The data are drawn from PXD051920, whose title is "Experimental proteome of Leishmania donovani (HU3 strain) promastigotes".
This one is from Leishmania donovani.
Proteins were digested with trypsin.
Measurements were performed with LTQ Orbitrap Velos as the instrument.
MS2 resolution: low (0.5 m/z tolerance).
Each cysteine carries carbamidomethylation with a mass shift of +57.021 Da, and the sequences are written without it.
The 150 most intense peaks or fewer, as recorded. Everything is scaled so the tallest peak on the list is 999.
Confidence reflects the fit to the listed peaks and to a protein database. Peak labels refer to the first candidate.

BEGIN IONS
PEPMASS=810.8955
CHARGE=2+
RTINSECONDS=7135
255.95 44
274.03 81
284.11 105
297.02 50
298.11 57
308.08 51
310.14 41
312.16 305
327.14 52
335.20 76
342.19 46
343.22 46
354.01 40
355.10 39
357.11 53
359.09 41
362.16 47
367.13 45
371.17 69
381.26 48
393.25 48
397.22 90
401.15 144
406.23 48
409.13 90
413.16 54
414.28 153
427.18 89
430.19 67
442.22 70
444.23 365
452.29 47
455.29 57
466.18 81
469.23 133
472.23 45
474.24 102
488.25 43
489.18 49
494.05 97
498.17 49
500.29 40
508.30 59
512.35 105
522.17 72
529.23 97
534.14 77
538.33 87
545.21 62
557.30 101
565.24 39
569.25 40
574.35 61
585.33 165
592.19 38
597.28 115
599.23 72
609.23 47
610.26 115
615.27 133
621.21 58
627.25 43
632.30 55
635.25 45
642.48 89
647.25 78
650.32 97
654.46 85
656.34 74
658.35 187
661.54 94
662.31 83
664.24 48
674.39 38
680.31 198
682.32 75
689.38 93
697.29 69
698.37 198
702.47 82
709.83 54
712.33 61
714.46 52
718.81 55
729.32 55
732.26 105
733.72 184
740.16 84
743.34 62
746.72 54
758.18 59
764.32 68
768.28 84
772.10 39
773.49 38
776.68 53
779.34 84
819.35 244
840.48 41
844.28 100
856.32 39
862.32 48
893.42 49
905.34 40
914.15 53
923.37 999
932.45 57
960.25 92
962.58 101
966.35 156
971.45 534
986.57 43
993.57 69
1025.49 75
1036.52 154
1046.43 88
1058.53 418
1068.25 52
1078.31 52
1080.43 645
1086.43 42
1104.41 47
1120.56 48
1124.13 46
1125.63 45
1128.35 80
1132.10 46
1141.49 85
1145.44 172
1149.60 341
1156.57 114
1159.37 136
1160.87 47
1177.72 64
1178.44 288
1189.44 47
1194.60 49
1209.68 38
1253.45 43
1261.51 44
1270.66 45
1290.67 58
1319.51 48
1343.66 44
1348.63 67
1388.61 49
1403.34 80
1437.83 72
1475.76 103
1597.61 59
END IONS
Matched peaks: 312.16: y2, 427.18: y3, 574.35: y4, 732.26: y6, 819.35: y7, 966.35: y8, 1080.43: y9, 343.22: b3, 442.22: b4, 960.25: b9, 1194.60: b11, 409.13: y3-H2O, 557.30: y4-NH3, 414.28: a4, 627.25: a6
Candidate: VENVVNFSASFDHR (prob. 0.99)
Mods: none
Elemental formula: C71H105N21O23
Error: +4.5 ppm
Bond coverage: 10 of 13
Order taken from the database: V1-N3, H13-R14